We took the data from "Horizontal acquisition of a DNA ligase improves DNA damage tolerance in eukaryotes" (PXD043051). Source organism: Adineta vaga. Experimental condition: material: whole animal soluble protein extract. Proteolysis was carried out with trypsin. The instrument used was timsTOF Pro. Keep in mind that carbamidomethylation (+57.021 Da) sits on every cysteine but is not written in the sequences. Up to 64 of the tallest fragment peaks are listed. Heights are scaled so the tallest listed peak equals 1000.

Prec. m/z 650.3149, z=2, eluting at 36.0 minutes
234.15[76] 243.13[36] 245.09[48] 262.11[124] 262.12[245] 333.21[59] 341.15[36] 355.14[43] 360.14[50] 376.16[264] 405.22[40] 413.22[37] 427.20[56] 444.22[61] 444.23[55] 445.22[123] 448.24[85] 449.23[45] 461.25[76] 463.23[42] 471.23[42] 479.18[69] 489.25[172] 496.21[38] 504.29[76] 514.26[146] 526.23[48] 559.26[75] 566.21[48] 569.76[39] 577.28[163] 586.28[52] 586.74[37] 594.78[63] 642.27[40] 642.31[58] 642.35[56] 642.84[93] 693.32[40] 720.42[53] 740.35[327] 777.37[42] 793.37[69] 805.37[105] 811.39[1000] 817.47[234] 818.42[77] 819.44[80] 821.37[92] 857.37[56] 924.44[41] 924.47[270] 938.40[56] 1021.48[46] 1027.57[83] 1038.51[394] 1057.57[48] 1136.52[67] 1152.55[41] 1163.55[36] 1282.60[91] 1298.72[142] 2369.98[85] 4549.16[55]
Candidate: FNNIAYEDVSK, 0.99
Error: +0.7 ppm
Share of listed intensity explained: 54%
Bond coverage: 9 of 10
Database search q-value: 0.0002
Order not fixed by the main ion series: S10-K11
Ions assigned: 234.15 [y2] | 245.09 [b2-NH3] | 262.12 [b2] | 333.21 [y3] | 376.16 [b3] | 413.22 [int. NNIA] | 448.24 [y4] | 461.25 [a4] | 471.23 [b4-H2O] | 479.18 [int. AYED] | 489.25 [b4] | 559.26 [y5-H2O] | 577.28 [y5] | 740.35 [y6] | 793.37 [y7-H2O] | 811.39 [y7] | 924.47 [y8] | 1021.48 [y9-NH3] | 1038.51 [y9] | 1152.55 [y10]